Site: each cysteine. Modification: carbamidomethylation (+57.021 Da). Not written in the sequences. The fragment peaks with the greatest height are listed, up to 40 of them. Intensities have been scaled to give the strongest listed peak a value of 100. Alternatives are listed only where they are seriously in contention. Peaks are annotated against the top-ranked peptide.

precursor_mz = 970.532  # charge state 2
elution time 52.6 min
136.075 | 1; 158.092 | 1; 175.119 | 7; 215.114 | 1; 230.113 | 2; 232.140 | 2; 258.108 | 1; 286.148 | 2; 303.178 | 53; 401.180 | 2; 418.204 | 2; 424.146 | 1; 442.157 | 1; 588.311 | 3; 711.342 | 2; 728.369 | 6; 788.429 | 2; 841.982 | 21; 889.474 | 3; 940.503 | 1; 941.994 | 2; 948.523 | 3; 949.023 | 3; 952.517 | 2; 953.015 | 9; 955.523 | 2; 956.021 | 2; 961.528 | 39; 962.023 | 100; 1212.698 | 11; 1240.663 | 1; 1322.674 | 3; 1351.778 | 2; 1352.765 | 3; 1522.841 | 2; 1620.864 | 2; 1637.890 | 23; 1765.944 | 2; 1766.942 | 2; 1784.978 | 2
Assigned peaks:
mz,ion
175.119,y1 +R
232.140,y2 +G
303.178,y3 +A
418.204,y4 +D
588.311,y6 +GI
788.429,y8 +SI
889.474,y9 +T
1212.698,y12 +PLL
841.982,y17++
258.108,b2 +QE
728.369,b7
1352.765,b13
1637.890,b16 +GID
1765.944,b18 +AG
158.092,y1-NH3
215.114,y2-NH3
286.148,y3-NH3
401.180,y4-NH3
1351.778,y13-NH3
442.157,b5-NH3
711.342,b7-NH3
1620.864,b16-NH3
230.113,a2
961.528,precursor-H2O++
962.023,precursor-NH3++
1766.942,b18 M+1
What it could be:
1. QEGGSIRPLLTSIGIDAGR (confidence 0.99)
Modifications: none; Calculated monoisotopic mass: 1939.0487 Da; Intensity explained: 89%; Backbone bonds with an ion: 9 of 18; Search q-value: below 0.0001; From protein: Chaperone protein ClpB (clpB, Q7N788); Organism: Photorhabdus laumondii; Measured neutral mass: 1939.049 Da

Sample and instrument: The sample was prepared from Photorhabdus laumondii. Proteolysis: trypsin. Instrument used: Q Exactive.